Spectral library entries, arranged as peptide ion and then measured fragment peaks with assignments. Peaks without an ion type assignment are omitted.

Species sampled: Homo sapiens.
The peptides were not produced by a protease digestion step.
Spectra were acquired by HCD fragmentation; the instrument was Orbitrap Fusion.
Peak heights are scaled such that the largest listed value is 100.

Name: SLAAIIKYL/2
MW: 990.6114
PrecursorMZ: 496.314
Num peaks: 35
84.08 9 imm. K-NH3
86.10 60 imm. L/I
115.09 3 internal-AA-CO
132.10 12 y1
136.08 9 imm. Y
143.08 4 internal-AA
157.13 4 internal-LA-CO
173.13 100 a2
185.13 4 internal-LA
201.12 50 b2
242.19 13 internal-IK
256.17 13 internal-LAA
272.16 19 b3
292.17 1 internal-KY
295.17 9 y2
298.21 2 internal-AII
315.20 2 a4
325.19 2 b4-H2O
343.20 15 b4
369.25 5 internal-LAAI
396.26 3 y7^2
405.25 3 y3-H2O
423.26 14 y3
428.29 2 a5
438.27 3 b5-H2O
456.28 10 b5
518.34 3 y4-H2O
536.35 19 y4
551.36 1 b6-H2O
569.37 5 b6
649.43 14 y5
697.46 4 b7
720.47 15 y6
791.51 31 y7
860.53 9 b8
Chance of being right: 99%

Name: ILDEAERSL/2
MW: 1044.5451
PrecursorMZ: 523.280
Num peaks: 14
84.04 10 imm. E-H2O
86.10 100 imm. L/I
102.05 5 imm. E
132.10 29 y1
199.18 47 a2
227.18 29 b2
245.08 4 internal-DE
375.24 4 y3
486.27 15 y4-H2O
504.28 3 y4
514.28 3 prec-H2O^2
575.31 8 y5
704.36 9 y6
932.46 12 y8
Chance of being right: 99%